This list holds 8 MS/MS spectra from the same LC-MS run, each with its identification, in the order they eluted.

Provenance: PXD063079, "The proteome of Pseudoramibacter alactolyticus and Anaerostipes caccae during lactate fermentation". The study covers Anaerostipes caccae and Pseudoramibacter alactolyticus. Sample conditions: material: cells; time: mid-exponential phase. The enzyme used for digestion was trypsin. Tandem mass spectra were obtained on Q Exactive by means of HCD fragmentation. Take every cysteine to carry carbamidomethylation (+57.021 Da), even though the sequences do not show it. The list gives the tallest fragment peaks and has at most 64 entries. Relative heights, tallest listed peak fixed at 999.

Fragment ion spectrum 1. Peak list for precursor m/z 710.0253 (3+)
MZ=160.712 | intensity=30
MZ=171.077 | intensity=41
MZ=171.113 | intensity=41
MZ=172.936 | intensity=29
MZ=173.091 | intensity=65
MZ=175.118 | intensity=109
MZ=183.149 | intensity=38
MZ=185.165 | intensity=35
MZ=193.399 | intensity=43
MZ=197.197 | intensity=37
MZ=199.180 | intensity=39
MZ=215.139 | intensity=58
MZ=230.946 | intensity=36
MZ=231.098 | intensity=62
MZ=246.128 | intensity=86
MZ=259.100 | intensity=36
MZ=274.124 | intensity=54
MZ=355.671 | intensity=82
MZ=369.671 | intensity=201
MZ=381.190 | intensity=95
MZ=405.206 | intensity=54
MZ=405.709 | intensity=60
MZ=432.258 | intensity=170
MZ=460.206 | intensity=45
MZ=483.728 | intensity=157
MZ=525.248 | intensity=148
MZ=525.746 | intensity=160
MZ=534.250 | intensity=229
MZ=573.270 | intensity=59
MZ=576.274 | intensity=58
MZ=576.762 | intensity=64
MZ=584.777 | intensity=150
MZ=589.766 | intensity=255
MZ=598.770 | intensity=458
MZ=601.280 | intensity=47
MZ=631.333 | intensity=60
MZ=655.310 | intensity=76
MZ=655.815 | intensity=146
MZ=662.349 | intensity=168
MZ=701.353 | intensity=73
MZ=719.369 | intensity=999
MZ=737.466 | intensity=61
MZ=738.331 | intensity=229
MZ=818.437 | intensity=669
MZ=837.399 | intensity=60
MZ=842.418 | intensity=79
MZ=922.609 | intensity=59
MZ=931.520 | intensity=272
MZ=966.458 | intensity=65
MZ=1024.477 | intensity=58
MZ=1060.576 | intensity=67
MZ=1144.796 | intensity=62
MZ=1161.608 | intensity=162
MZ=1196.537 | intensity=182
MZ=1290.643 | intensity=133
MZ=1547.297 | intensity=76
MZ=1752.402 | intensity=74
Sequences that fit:
- TAAHGYHVETEIVGTEGSLR selected as M+1 (99%)
Bond coverage: 13 of 19
Matched peaks: {"b2": 173.091, "y1": 175.118, "int(ET)": 231.098, "b7^2": 369.671, "b4": 381.190, "y4": 432.258, "b9^2": 483.728, "b10-H2O^2": 525.248, "b10-H2O^2 isotope": 525.746, "b10^2": 534.250, "b11-H2O^2": 589.766, "b11^2": 598.770, "b6": 601.280, "b12^2": 655.310, "b12^2 isotope": 655.815, "y6": 662.349, "y7-H2O": 701.353, "y7": 719.369, "b7": 738.331, "y8": 818.437, "b8": 837.399, "y9": 931.520, "b9": 966.458, "y10": 1060.576, "y11": 1161.608, "b11": 1196.537, "y12": 1290.643}

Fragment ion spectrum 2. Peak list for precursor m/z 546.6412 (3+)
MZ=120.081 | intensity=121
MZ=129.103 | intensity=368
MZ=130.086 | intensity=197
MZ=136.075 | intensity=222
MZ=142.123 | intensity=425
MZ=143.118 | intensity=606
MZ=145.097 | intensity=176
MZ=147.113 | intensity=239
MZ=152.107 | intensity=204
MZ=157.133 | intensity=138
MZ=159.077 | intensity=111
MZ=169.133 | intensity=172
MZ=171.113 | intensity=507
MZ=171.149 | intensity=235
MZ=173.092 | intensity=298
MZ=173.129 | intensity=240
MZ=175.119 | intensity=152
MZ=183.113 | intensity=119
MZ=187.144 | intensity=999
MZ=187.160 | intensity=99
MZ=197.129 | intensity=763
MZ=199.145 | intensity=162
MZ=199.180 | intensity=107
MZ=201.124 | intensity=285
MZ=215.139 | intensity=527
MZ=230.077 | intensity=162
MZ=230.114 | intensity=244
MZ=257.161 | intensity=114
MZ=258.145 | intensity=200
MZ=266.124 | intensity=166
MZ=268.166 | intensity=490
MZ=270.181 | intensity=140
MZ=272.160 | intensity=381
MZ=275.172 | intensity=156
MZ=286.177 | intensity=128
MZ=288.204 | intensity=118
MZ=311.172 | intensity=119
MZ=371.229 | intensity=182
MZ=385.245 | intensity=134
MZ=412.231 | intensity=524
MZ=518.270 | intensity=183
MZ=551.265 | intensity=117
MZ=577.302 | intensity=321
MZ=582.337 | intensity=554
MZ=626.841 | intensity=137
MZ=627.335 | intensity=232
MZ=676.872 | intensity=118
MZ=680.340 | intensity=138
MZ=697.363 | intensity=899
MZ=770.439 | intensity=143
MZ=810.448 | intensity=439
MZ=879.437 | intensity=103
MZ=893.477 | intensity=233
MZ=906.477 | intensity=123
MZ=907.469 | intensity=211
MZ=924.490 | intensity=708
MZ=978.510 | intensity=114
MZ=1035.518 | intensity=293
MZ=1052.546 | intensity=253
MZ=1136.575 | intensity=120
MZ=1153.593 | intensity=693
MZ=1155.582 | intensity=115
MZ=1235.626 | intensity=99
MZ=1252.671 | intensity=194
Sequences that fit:
- LTAVVTQNIDGLHQK selected as M+1 (99%)
Bond coverage: 12 of 14
Matched peaks: {"y1-H2O": 129.103, "y1-NH3": 130.086, "int(AV-CO)": 143.118, "int(TA-CO)": 145.097, "y1": 147.113, "int(AV)": 171.113, "int(VV-CO)": 171.149, "int(TA)": 173.092, "int(VT-CO)": 173.129, "int(VT-H2O)": 183.113, "a2": 187.144, "b2-H2O": 197.129, "int(VV)": 199.145, "int(VT)": 201.124, "b2": 215.139, "int(TQ)": 230.114, "y2-H2O": 257.161, "y2-NH3": 258.145, "int(HQ)": 266.124, "b3-H2O": 268.166, "int(AVV)": 270.181, "int(TAV)": 272.160, "y2": 275.172, "b3": 286.177, "int(TAVV)": 371.229, "b4": 385.245, "y3": 412.231, "y9-NH3^2": 518.270, "y10^2": 577.302, "y5": 582.337, "y11^2": 626.841, "y6-NH3": 680.340, "y6": 697.363, "y7": 810.448, "y8-H2O": 906.477, "y8-NH3": 907.469, "y8": 924.490, "y9-NH3": 1035.518, "y9": 1052.546, "y10-NH3": 1136.575, "y10": 1153.593, "y11": 1252.671}

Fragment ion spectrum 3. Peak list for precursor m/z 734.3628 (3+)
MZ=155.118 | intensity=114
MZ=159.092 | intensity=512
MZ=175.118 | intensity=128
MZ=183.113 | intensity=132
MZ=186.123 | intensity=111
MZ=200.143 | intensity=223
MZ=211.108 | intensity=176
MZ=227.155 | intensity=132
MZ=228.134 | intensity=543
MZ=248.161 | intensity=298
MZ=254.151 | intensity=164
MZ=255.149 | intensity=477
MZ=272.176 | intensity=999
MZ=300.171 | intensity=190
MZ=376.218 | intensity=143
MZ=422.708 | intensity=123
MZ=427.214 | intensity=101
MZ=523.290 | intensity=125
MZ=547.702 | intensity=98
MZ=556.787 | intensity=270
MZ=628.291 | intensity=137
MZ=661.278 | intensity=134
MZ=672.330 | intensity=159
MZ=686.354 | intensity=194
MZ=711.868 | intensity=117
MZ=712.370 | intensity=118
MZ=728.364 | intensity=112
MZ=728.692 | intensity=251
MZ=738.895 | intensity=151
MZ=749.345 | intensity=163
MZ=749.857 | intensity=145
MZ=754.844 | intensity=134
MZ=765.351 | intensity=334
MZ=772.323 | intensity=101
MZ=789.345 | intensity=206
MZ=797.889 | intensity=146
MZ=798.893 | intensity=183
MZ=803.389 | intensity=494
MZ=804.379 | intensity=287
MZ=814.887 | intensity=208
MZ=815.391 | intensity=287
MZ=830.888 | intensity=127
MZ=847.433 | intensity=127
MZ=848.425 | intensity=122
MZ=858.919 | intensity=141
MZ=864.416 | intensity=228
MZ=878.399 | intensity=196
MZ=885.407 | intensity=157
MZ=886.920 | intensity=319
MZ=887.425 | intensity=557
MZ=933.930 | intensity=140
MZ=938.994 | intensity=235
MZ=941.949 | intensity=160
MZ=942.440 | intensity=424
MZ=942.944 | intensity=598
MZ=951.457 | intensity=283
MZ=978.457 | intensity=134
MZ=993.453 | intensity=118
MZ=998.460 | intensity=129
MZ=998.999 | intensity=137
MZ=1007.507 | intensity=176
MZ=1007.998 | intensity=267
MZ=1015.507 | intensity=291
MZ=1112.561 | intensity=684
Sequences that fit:
- WLQGSHQNHPSIEYFQTK selected as M+1 (98%)
Bond coverage: 12 of 17
Matched peaks: {"immonium W": 159.092, "y2": 248.161, "a2": 272.176, "b2": 300.171, "y3": 376.218, "y4": 523.290, "y9^2": 556.787, "b11-NH3^2": 628.291, "y5": 686.354, "b13-NH3^2": 749.345, "y13^2": 814.887, "y6": 815.391, "b14-NH3^2": 830.888, "y15-NH3^2": 878.399, "y15^2": 886.920, "y15^2 isotope": 887.425, "y16-H2O^2": 941.949, "y16-NH3^2": 942.440, "y16-NH3^2 isotope": 942.944, "b8": 951.457, "y17^2": 1007.507, "y8": 1015.507, "y9": 1112.561}

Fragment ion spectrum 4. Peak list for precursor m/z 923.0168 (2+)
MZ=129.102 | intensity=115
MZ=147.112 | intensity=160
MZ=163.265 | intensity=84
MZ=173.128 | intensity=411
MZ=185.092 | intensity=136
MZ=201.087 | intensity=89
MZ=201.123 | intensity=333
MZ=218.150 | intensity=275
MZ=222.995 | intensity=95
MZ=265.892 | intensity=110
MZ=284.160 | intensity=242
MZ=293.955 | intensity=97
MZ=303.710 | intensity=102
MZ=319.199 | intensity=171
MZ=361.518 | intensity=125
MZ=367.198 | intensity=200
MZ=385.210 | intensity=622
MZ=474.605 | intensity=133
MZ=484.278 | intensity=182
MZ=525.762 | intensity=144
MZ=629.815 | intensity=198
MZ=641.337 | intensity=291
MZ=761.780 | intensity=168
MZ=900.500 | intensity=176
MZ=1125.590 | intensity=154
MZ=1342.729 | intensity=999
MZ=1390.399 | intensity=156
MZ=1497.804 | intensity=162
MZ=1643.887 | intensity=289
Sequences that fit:
- TVTTVPDDRLNVTLTAK selected as M+1 (90%)
Bond coverage: 5 of 16
Matched peaks: {"y1-H2O": 129.102, "y1": 147.112, "a2": 173.128, "b2": 201.123, "y2": 218.150, "b3-H2O": 284.160, "y3": 319.199, "b4-H2O": 385.210, "b5-H2O": 484.278, "y12": 1342.729, "y15": 1643.887}

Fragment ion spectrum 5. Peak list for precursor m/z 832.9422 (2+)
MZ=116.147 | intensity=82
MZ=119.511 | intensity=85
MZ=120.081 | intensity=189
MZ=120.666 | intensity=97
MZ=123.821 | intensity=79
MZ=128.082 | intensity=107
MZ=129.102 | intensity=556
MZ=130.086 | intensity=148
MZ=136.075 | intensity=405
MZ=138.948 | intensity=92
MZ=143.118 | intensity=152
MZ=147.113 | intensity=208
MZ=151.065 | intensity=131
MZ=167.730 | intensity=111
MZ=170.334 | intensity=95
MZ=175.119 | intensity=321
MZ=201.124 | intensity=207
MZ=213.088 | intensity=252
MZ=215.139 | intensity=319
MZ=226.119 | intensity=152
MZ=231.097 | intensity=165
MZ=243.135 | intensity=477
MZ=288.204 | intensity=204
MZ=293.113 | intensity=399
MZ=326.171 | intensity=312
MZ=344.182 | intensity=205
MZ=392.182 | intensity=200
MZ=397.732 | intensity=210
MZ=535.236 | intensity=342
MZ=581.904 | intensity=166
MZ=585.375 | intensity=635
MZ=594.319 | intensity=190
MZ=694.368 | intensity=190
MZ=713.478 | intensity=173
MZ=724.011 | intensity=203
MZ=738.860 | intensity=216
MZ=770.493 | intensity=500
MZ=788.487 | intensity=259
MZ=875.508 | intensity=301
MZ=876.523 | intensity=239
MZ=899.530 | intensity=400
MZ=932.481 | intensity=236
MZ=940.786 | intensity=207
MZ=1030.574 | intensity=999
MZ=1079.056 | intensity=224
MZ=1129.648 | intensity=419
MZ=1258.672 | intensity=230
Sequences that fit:
- ELYEVMEGKPVTIR selected as M+1 (99%)
Bond coverage: 10 of 13
Matched peaks: {"immonium Y": 136.075, "y1": 175.119, "int(VT)": 201.124, "a2": 215.139, "b2": 243.135, "y2": 288.204, "int(YE)": 293.113, "int(YEV)": 392.182, "b4": 535.236, "y5": 585.375, "y6": 713.478, "y7": 770.493, "y8": 899.530, "y9": 1030.574, "y10": 1129.648, "y11": 1258.672}

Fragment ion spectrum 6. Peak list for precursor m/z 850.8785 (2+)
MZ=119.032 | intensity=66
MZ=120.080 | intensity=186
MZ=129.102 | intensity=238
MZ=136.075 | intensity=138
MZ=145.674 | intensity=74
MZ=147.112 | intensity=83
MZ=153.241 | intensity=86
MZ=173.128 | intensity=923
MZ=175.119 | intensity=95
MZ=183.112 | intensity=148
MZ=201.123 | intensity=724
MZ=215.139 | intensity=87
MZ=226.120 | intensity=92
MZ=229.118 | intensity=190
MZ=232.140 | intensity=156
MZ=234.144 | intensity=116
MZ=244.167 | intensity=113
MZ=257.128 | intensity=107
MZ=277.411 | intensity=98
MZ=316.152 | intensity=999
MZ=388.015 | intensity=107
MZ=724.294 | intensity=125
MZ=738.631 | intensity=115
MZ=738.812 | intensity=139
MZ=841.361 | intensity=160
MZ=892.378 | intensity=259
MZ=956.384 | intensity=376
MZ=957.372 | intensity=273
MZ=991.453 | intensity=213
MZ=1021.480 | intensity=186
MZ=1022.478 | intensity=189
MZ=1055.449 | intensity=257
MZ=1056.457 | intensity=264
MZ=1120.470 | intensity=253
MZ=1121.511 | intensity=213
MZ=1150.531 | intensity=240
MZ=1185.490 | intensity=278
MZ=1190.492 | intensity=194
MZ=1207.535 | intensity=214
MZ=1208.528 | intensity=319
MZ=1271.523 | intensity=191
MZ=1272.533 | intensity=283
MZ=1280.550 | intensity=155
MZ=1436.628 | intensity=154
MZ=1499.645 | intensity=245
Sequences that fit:
- SIDLSEVDDEM[Oxidation]FAGR selected as M+1 (99%)
Bond coverage: 8 of 14
Matched peaks: {"immonium F": 120.080, "a2": 173.128, "y1": 175.119, "b2-H2O": 183.112, "b2": 201.123, "int(ID)": 229.118, "y2": 232.140, "b3": 316.152, "y7": 841.361, "y8-CH4SO": 892.378, "y8": 956.384, "y9-CH4SO": 991.453, "y9": 1055.449, "y9 isotope": 1056.457, "y11": 1271.523, "y11 isotope": 1272.533, "y13": 1499.645}

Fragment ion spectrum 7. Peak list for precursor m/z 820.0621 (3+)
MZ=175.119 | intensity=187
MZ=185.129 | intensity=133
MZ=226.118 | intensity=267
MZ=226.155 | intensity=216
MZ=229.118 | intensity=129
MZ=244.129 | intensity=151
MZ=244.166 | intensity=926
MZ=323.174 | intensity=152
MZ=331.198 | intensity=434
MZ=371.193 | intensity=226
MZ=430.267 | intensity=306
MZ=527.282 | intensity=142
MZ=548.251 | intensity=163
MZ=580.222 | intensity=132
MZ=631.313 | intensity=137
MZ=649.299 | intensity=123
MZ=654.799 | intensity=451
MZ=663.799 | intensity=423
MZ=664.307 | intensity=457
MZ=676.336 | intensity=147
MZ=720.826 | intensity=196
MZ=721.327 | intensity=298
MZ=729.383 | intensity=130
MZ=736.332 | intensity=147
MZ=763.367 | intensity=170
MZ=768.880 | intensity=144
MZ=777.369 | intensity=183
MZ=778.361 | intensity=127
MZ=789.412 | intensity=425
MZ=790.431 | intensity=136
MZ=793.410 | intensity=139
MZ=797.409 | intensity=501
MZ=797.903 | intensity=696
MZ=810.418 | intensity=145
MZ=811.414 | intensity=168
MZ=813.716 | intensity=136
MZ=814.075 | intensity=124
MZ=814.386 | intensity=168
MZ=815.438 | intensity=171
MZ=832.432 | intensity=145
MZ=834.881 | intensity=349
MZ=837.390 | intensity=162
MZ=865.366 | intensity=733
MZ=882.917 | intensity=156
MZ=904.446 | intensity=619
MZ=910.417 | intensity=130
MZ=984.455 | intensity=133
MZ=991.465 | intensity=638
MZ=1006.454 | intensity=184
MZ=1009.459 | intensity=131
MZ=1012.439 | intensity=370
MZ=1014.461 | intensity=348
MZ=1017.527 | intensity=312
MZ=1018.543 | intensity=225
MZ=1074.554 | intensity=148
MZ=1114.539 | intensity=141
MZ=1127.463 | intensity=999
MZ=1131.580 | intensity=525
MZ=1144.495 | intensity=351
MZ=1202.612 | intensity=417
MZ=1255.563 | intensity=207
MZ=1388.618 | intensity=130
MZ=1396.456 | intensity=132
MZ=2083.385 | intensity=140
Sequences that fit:
- FREDTSEFDKANLDLMDVSPK selected as M+1 (99%)
Bond coverage: 15 of 20
Matched peaks: {"y2-H2O": 226.155, "int(LD)": 229.118, "int(DK)": 244.129, "y2": 244.166, "y3": 331.198, "y4": 430.267, "y5-H2O": 527.282, "b4": 548.251, "b5": 649.299, "b11-H2O^2": 654.799, "b11^2": 663.799, "b11^2 isotope": 664.307, "y6": 676.336, "b12^2": 720.826, "b12^2 isotope": 721.327, "b6": 736.332, "b13^2": 777.369, "y7": 789.412, "precursor-H2O^3": 813.716, "b14^2": 834.881, "b7": 865.366, "b15-NH3^2": 882.917, "y8": 904.446, "b8": 1012.439, "b17^2": 1014.461, "y9": 1017.527, "y10-NH3": 1114.539, "b9": 1127.463, "y10": 1131.580, "y11": 1202.612, "b10": 1255.563}

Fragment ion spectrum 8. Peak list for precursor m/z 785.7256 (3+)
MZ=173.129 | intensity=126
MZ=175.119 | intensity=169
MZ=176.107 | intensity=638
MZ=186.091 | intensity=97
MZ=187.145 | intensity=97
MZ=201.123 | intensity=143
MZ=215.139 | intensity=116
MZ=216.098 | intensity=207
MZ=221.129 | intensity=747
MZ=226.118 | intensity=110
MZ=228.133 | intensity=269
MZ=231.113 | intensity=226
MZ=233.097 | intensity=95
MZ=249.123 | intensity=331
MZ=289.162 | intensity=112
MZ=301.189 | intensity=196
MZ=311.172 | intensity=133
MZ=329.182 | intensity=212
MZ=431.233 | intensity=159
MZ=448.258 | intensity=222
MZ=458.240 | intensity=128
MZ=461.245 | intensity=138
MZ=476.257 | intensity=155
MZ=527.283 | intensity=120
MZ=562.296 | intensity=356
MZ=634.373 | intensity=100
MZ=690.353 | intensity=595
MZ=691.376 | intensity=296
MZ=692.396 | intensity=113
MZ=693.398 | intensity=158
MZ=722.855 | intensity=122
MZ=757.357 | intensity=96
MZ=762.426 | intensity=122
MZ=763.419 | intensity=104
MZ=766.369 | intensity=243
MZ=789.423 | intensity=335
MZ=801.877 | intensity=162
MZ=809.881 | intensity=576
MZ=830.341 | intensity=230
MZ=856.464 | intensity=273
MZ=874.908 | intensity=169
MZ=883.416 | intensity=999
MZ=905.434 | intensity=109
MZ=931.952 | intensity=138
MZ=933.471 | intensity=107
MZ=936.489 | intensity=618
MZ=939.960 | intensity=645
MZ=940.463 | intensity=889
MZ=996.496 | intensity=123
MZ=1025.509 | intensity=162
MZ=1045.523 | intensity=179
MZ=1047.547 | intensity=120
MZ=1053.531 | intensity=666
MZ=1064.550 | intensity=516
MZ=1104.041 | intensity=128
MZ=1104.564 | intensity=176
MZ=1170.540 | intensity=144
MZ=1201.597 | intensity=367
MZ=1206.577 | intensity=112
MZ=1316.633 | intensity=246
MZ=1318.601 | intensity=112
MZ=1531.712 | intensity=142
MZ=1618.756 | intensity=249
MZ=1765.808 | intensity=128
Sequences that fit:
- FTGGLLFSSQDHQFVQTTANR selected as M+1 (99%)
Bond coverage: 18 of 20
Matched peaks: {"y1": 175.119, "int(SQ)": 216.098, "a2": 221.129, "int(VQ)": 228.133, "b2-H2O": 231.113, "b2": 249.123, "y2": 289.162, "int(VQT-H2O)": 311.172, "int(VQT)": 329.182, "a5": 448.258, "b5-H2O": 458.240, "y4": 461.245, "b5": 476.257, "y5": 562.296, "y6": 690.353, "y12^2": 722.855, "y13-H2O^2": 757.357, "y13^2": 766.369, "y7": 789.423, "y14^2": 809.881, "y15-NH3^2": 874.908, "y15^2": 883.416, "y8": 936.489, "y16^2": 939.960, "y16^2 isotope": 940.463, "y17^2": 996.496, "y19^2": 1053.531, "y9": 1064.550, "y20^2": 1104.041, "y10": 1201.597, "y11": 1316.633, "y13": 1531.712, "y14": 1618.756, "y15": 1765.808}